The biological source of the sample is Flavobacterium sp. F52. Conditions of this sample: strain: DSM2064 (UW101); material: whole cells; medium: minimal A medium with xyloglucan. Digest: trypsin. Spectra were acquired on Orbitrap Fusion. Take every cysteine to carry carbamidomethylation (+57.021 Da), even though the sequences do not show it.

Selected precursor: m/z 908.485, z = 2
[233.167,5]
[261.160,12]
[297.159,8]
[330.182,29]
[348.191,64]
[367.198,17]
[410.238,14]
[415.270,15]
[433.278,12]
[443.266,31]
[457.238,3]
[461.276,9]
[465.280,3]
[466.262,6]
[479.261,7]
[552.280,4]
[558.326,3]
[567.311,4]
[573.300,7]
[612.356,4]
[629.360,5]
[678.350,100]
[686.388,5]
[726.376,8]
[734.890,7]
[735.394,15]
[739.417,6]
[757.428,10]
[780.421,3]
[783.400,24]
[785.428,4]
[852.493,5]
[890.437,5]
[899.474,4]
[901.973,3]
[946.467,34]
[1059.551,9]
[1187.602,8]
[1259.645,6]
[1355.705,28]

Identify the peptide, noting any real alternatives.
#1 LFSLPAGAIYGPYVYGK (confident)

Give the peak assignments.
233.167 is a2; 261.160 is b2; 330.182 is b3-H2O; 348.191 is b3; 367.198 is y3; 410.238 is int(PAGAI); 433.278 is a4; 443.266 is b4-H2O; 461.276 is b4; 466.262 is y4; 558.326 is b5; 573.300 is int(PAGAIY); 629.360 is b6; 678.350 is y13²⁺; 686.388 is b7; 726.376 is y6; 734.890 is y14²⁺; 739.417 is b8-H2O; 757.428 is b8; 783.400 is y7; 852.493 is b9-H2O; 899.474 is parent-H2O²⁺; 946.467 is y8; 1059.551 is y9; 1187.602 is y11; 1355.705 is y13

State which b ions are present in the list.
b2, b3, b4, b5, b6, b7 and b8.

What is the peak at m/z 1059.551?
Peak at m/z 1059.551, assigned y9: the last 9 residues (IYGPYVYGK), charge 1+.

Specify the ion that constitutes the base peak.
The ion y13²⁺ gives the peak at m/z 678.350; it corresponds to the last 13 residues (PAGAIYGPYVYGK), charge 2+.